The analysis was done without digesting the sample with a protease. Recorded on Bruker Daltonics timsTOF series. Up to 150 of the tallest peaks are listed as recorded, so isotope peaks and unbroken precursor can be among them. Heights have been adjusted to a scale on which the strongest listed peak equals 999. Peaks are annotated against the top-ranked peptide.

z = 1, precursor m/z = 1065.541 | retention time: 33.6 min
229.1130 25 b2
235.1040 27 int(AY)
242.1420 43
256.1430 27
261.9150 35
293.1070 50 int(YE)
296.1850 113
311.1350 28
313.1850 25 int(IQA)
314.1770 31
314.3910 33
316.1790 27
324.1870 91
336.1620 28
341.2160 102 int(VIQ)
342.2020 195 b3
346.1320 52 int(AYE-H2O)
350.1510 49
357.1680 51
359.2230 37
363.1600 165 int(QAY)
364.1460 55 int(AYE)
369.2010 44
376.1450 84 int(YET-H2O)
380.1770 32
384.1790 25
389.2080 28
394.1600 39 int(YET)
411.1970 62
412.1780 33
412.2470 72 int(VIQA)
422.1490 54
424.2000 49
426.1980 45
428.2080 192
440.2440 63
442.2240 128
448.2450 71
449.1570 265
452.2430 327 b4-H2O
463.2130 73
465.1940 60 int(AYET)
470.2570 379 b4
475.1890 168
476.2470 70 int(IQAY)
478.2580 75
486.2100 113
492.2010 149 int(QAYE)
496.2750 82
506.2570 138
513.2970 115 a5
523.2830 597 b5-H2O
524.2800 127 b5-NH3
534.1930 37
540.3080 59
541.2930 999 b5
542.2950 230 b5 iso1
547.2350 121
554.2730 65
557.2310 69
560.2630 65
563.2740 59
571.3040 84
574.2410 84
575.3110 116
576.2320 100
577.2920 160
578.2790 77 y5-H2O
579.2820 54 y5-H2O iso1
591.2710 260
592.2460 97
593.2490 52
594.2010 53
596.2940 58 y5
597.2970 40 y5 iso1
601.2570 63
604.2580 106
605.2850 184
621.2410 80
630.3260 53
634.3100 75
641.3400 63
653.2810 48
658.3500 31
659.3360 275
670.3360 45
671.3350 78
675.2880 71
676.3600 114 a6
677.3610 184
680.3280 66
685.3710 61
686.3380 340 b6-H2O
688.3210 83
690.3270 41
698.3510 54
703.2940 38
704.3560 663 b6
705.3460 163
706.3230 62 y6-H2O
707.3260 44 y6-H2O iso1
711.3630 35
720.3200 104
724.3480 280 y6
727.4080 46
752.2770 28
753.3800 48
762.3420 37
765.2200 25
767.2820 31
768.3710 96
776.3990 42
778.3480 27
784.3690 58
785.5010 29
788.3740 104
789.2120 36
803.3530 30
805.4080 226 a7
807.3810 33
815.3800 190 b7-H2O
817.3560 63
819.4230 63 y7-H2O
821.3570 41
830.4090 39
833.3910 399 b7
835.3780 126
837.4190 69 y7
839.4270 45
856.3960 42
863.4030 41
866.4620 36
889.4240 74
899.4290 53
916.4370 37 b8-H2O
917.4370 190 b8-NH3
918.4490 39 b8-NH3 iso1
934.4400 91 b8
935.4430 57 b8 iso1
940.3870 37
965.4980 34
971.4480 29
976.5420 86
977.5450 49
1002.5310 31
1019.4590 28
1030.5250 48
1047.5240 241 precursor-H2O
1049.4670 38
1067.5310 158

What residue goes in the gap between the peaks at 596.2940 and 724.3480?
A difference of 128.0540 is observed; it matches glutamine (Q), residue mass 128.0586.

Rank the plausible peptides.
EVIQAYETL (almost certain)